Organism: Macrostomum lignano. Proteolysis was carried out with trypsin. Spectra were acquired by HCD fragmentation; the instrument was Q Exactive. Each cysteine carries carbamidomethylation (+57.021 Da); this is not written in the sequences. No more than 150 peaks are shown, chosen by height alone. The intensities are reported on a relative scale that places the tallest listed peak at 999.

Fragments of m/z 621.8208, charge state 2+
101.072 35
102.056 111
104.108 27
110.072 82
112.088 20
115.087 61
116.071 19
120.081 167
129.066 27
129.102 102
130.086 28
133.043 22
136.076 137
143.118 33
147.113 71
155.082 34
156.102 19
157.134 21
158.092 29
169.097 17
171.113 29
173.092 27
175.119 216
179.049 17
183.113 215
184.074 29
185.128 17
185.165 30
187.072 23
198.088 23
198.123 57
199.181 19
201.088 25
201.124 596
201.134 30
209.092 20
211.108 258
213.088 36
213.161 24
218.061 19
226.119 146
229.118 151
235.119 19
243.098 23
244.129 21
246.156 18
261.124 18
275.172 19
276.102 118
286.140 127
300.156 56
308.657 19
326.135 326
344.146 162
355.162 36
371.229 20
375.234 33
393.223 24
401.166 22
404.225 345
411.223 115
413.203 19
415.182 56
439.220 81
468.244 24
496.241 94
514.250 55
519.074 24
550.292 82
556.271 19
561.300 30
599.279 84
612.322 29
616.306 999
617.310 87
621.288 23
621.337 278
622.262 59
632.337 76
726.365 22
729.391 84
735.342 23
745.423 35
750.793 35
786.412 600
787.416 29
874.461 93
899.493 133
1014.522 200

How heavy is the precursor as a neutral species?
Result 1241.627 Da; calc: (m/z − 1.00728) × 2.

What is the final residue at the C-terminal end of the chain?
Arginine (R).

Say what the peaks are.
101.072 (internal AG-CO), 102.056 (a1), 112.088 (Imm-R-NH3), 129.066 (internal AG), 143.118 (internal IG-CO), 155.082 (internal TA-H2O), 158.092 (y1-NH3), 171.113 (internal IG), 173.092 (internal TA), 175.119 (y1), 201.124 (a2), 211.108 (b2-H2O), 213.088 (internal PD), 229.118 (b2), 286.140 (internal DIG), 308.657 (y6(2+)), 326.135 (b3-H2O), 344.146 (b3), 404.225 (y4), 439.220 (b4-H2O), 496.241 (b5-H2O), 514.250 (b5), 599.279 (y6-NH3), 616.306 (y6), 617.310 (y6 M+1), 729.391 (y7), 786.412 (y8), 787.416 (y8 M+1), 899.493 (y9), 1014.522 (y10)

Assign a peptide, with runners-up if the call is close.
EVDIGIPDTAGR (prob. 0.98)

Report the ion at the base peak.
The signal at m/z 616.306 is annotated y6: the last 6 residues (PDTAGR), charge 1+.